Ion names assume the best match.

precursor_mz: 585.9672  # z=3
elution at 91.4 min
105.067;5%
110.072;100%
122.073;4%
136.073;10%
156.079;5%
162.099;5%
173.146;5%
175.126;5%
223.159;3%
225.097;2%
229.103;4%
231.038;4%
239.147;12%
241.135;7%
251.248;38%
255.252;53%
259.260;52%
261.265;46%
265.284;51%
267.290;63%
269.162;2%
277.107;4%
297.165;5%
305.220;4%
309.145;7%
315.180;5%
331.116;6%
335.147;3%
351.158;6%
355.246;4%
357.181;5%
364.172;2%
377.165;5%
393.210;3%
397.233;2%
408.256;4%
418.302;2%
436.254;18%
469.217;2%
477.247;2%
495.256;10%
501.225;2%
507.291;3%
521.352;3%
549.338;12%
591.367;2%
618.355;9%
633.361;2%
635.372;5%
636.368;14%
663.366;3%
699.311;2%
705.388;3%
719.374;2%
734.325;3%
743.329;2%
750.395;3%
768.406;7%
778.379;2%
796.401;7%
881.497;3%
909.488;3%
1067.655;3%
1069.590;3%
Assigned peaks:
y2+	269.162
y4+	495.256
b1+	436.254
b2+	549.338
b3+	636.368
b4+	796.401
b5+	909.488
y4-H2O+	477.247
b3-H2O+	618.355
a1+	408.256
a4+	768.406
Imm-H	110.072
Sequences that fit:
1. (tmtpro)-MLSC(cam)LQSHPEHI 75%
Neutral mass: 1754.880 Da

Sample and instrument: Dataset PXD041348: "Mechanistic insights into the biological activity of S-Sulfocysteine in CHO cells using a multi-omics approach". Species of origin: Cricetulus griseus. Sample details: run type: fraction series; strain: CHO-K1 GS; material: cells; extract: tryptic peptides, high pH reversed-phase fraction; fraction: fraction 3. Digestion protease: trypsin. Mass spectrometer used: timsTOF Pro.